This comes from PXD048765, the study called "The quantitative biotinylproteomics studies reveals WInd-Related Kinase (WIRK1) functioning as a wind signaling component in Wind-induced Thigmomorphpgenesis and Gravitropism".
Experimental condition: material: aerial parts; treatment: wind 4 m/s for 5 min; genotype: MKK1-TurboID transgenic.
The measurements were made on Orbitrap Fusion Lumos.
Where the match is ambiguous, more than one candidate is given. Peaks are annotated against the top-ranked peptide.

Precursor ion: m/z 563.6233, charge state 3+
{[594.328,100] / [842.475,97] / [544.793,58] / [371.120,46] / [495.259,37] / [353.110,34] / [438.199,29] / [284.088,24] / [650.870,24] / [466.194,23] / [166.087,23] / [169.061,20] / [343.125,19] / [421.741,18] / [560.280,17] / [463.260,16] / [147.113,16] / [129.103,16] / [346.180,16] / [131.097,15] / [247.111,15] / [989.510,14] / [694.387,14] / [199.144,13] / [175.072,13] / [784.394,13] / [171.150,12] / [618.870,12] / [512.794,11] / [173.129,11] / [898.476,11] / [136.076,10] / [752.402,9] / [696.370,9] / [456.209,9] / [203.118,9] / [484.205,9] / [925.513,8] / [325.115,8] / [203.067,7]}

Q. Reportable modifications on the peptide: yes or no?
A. Yes, the peptide bears oxidation on M8.

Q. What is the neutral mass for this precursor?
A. It is 1687.848 Da, since (m/z − 1.00728) × 3 gives that value.

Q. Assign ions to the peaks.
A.
mz,ion
147.113,y1
842.475,y7
421.741,y7^2
989.510,y8
495.259,y8^2
544.793,y9^2
594.328,y10^2
650.870,y11^2
694.387,y12^2
463.260,y12^3
129.103,y1-H2O
925.513,y8-CH4SO
512.794,y9-CH4SO^2
618.870,y11-CH4SO^2
169.061,b2-H2O
284.088,b3-H2O
371.120,b4-H2O
484.205,b5-H2O
171.150,internal VV-CO
175.072,internal DS-CO
199.144,internal VV
203.067,internal DS
247.111,internal VM[Oxidation]
346.180,internal VVM[Oxidation]
696.370,internal PNKEQV

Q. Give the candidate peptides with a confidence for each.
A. EGDSLVVM[Oxidation]PNKEQVK (almost certain)